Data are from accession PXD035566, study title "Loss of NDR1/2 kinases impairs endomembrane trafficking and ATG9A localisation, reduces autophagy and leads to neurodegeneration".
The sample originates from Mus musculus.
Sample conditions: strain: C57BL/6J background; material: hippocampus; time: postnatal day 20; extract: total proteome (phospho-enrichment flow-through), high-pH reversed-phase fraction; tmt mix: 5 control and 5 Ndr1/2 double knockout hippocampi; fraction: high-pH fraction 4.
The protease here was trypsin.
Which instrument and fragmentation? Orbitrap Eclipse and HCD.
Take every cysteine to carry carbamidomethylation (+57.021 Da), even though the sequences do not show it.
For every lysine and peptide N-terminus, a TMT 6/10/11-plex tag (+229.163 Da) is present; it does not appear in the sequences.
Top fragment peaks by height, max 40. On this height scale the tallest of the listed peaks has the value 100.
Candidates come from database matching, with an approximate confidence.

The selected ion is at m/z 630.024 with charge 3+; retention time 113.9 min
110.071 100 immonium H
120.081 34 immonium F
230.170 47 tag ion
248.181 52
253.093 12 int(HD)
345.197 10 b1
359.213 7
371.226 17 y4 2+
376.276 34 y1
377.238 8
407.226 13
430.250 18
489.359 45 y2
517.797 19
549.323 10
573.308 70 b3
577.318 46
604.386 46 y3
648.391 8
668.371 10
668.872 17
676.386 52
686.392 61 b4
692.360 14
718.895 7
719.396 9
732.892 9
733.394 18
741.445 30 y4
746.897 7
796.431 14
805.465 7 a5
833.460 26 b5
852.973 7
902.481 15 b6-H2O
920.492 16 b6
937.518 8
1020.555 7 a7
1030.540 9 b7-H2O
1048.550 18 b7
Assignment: DLDLFSQVHDLK [0.99]
Modified residues: only the fixed ones; Share of listed intensity explained: 63%; Backbone bonds with an ion: 10 of 11; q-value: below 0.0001; Source protein: Thyroid hormone receptor interactor 11 (Trip11, B2RY51); Taxon: Mus musculus; Precursor neutral mass: 1887.050 Da; Order not fixed by the main ion series: L2-D3